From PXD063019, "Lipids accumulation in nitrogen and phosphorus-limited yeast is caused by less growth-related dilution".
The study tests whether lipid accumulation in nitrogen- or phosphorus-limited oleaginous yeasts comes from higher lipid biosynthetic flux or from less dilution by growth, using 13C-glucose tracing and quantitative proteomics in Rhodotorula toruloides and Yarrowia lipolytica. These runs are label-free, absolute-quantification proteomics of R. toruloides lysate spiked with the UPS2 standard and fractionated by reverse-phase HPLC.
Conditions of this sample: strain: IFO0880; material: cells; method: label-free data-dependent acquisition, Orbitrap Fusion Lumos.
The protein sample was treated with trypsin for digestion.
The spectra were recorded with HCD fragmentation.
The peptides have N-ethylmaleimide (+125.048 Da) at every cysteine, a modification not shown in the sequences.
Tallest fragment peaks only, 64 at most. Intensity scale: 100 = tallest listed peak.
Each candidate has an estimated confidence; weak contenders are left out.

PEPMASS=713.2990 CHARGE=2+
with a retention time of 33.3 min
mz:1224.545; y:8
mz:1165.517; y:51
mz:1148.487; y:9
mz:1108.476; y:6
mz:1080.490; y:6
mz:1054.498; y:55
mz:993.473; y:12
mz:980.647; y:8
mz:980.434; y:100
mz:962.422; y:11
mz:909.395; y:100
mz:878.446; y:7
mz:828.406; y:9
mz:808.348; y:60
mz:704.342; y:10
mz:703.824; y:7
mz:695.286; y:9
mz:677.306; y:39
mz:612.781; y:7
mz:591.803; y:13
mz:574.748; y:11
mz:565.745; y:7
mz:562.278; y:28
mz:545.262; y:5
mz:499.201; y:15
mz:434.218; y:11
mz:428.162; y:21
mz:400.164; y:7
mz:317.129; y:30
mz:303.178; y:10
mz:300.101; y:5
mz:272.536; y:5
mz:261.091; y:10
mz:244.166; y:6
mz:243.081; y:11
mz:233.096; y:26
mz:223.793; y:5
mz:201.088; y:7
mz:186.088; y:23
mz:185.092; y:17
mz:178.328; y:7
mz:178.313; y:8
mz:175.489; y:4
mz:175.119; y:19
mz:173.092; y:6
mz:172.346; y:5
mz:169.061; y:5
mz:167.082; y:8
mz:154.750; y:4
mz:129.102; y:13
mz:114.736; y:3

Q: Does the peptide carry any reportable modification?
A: Negative.

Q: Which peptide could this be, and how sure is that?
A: EMGQATMDQMQR 99%

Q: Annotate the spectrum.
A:
internal AT	173.092
y1	175.119
internal GQ	186.088
a2	233.096
b2-H2O	243.081
b2	261.091
b3-H2O	300.101
y2	303.178
internal MGQ	317.129
b4-H2O	428.162
y3	434.218
b5-H2O	499.201
y4	562.278
y10-NH3^2+	574.748
y5	677.306
y6	808.348
y7	909.395
y8-H2O	962.422
y8	980.434
y9	1108.476
y10-NH3	1148.487
y10	1165.517

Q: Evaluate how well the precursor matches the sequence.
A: The m/z calculates to 713.2996, so the error is -0.8 ppm.

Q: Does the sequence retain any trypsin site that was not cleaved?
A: Zero missed sites.

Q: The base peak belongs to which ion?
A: The peak at m/z 980.434 is assigned to y8, which represents the last 8 residues (ATMDQMQR), charge 1+.